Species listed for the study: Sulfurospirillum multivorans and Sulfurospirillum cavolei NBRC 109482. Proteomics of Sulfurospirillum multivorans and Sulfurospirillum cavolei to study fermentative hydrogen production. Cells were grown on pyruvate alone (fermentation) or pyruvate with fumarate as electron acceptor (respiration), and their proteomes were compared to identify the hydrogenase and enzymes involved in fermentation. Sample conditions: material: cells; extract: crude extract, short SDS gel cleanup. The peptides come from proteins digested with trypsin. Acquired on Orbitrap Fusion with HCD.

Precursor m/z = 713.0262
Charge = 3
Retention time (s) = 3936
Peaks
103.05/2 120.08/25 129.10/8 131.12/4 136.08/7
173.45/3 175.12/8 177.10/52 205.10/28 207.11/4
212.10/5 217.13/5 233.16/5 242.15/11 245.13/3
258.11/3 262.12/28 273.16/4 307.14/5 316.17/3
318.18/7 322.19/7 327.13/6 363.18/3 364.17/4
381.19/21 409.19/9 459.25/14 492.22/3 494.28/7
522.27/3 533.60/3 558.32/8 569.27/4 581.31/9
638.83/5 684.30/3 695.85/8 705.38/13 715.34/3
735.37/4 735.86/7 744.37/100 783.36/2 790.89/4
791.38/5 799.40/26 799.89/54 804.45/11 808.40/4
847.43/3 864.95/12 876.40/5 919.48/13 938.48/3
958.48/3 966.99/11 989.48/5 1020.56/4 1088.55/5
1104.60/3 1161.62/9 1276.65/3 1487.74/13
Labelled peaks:
y1 +R	175.12
y2 +F	322.19
y3 +H	459.25
y4 +V	558.32
y5 +F	705.38
y6 +V	804.45
y7 +D	919.48
y9 +GK	1104.60
y10 +G	1161.62
y10++	581.31
y11 +D	1276.65
y11++	638.83
y12++ +N	695.85
y13 +P	1487.74
y13++	744.37
y14++ +Q	808.40
y15++ +I	864.95
y16++ +F	938.48
y17++ +G	966.99
b2 +GF	205.10
b3 +G	262.12
b4 +F	409.19
b5 +I	522.27
y13-H2O++	735.37
y13-NH3++	735.86
y14-H2O++	799.40
y14-NH3++	799.89
y17-NH3++	958.48
a2	177.10
a4	381.19
a5	494.28
int. PN	212.10
int. IQ	242.15
int. GFI	318.18
int. PND	327.13
int. PNDGGK	569.27
immonium F	120.08
Putative IDs:
* GFGFIQPNDGGKDVFVHFR | 99%
Mods: none; Chemical formula: C100H141N27O26; Error: +1.2 ppm; Explained intensity: 84%; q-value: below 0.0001